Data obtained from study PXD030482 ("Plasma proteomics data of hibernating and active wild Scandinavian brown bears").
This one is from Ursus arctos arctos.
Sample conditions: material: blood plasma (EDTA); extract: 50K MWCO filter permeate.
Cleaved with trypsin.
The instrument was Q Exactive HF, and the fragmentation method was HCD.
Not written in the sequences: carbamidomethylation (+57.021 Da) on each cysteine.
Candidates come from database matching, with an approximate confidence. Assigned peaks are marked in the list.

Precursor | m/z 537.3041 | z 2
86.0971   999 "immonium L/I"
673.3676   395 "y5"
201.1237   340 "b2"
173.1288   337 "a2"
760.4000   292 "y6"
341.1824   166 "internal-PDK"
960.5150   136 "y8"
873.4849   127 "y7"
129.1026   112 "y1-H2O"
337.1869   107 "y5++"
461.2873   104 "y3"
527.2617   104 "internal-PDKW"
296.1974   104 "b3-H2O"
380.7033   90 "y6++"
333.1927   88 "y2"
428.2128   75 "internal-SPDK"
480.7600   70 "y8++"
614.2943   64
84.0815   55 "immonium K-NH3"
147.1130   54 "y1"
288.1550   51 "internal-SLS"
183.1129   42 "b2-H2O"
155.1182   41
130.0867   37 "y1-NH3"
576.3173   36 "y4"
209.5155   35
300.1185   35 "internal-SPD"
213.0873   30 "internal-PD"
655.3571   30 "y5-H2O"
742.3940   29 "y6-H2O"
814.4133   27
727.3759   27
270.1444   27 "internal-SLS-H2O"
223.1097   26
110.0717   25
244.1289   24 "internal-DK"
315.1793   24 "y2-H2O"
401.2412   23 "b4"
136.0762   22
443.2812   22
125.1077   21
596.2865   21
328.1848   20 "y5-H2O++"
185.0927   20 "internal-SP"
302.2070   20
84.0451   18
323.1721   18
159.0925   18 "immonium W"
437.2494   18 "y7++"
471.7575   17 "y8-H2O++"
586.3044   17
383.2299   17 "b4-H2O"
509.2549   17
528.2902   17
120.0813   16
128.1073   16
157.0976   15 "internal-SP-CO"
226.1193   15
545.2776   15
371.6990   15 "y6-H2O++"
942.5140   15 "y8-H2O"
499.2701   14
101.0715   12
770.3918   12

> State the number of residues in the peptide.
Peptide length = 9 residues.

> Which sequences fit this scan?
1. LSLSPDKWK (prob. 99%)

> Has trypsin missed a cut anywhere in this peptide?
missed=1; after K7.